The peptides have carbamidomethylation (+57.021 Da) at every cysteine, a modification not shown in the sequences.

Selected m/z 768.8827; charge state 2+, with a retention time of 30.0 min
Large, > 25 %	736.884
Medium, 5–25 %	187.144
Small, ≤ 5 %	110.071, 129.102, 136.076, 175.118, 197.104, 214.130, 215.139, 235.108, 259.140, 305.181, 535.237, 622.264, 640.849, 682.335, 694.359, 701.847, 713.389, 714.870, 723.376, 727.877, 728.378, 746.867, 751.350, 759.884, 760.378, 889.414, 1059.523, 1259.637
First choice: GRVTGIELM(+15.99)QCTR
Certainty: high
Alternative assignments: none found
Modifications: oxidation on M9 | Theoretical neutral mass: 1535.7548 Da | Mass error: -2.6 ppm | Intensity explained: 74% | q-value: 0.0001 | Neutral mass: 1535.751 Da
Ion assignments: [(175.118, "y1"), (197.104, "b2-NH3"), (214.130, "b2"), (259.140, "y2-NH3"), (713.389, "b7"), (736.884, "parent-CH4SO++"), (759.884, "parent-H2O++"), (760.378, "parent-NH3++"), (889.414, "y7-CH4SO"), (1059.523, "y9-CH4SO"), (1259.637, "y11-CH4SO")]

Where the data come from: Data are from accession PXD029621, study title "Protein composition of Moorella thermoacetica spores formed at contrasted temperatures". The sample originates from Moorella thermoacetica ATCC 39073. Sample details: strain: ATCC 39073; material: spores; treatment: sporulation at 55 °C; medium: meat liver agar; extract: total spore protein extract. The protein sample was treated with trypsin for digestion. The mass spectrometer used was Exactive Plus, with HCD as the fragmentation method.